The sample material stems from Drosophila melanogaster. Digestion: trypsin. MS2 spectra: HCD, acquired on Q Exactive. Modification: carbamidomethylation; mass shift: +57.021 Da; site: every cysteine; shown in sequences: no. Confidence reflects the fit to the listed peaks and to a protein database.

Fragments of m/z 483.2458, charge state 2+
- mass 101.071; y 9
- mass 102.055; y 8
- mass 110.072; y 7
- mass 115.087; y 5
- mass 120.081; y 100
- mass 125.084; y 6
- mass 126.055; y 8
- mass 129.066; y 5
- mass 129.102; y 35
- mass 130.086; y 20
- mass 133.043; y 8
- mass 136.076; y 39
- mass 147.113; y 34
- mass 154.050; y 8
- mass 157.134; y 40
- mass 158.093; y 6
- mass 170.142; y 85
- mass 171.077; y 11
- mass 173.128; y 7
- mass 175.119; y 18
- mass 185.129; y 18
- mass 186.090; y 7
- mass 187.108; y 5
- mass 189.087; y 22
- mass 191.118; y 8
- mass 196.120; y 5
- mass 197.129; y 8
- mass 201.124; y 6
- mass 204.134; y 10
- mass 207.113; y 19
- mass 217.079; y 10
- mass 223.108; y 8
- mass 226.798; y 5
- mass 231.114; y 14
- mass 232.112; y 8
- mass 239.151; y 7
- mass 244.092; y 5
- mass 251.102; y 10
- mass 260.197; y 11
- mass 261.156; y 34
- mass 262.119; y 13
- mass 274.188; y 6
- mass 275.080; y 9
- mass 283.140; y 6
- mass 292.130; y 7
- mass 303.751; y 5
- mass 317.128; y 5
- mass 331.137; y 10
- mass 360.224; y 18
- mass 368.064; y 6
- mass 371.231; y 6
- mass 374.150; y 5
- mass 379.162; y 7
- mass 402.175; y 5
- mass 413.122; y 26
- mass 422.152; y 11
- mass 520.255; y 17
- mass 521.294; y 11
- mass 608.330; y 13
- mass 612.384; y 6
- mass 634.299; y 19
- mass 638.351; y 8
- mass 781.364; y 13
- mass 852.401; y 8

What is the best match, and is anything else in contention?
LAFNCVGGK, 99%

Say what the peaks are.
120.081 imm F, 129.102 y1-18, 130.086 y1-17, 133.043 imm C(cam), 147.113 y1, 157.134 a2, 185.129 b2, 187.108 y2-17, 204.134 y2, 261.156 y3, 317.128 internal CVG, 360.224 y4, 374.150 internal NCV, 422.152 internal FNC, 520.255 y5, 634.299 y6, 781.364 y7, 852.401 y8

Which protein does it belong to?
Enoyl-[acyl-carrier-protein] reductase, mitochondrial (Mecr, Q9V6U9), residues 238 to 246 (other genes whose proteins hold it: 1).